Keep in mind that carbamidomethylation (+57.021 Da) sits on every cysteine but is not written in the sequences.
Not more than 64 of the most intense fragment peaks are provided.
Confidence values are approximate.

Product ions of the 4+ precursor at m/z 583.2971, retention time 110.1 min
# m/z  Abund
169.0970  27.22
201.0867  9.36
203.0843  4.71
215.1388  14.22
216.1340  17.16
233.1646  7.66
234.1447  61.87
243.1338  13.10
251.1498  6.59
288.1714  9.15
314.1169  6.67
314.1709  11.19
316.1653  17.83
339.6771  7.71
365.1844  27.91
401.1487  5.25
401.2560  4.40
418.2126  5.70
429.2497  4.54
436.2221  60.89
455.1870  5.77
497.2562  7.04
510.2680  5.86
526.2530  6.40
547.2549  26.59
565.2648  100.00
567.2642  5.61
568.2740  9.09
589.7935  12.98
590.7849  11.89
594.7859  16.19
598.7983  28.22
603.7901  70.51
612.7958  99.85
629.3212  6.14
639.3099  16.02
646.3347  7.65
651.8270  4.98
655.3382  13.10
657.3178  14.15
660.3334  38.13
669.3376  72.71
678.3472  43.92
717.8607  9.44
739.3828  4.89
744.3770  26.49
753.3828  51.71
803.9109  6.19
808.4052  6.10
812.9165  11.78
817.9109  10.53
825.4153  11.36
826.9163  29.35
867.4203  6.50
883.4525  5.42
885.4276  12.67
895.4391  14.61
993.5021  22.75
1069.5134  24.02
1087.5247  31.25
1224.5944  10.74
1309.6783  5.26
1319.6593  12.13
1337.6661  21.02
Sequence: TIKFTFEWSTSQPVLESSSR (90%)
Formula: C105H160N26O34 | Calculated monoisotopic mass: 2329.1590 Da | Mass error: +0.1 ppm | Cleavages seen: 5 of 19 | Protein match: Uncharacterized protein (NEMVEDRAFT_v1g220593, A7T0T7) | Taxon: Nematostella vectensis
Peak assignments: b2 = 215.1388, y6++ = 339.6771, y4-H2O = 418.2126, y4 = 436.2221, y5-H2O = 547.2549, y5 = 565.2648, b10-NH3++ = 612.7958, y12++ = 639.3099, y6-H2O = 660.3334, y6 = 678.3472, b14-H2O++ = 817.9109, b14++ = 826.9163, b15++ = 883.4525, b19-H2O++ = 1069.5134, b10-NH3 = 1224.5944

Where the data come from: Species: Nematostella vectensis. Proteins were digested with trypsin. Which instrument and fragmentation? Q Exactive and HCD.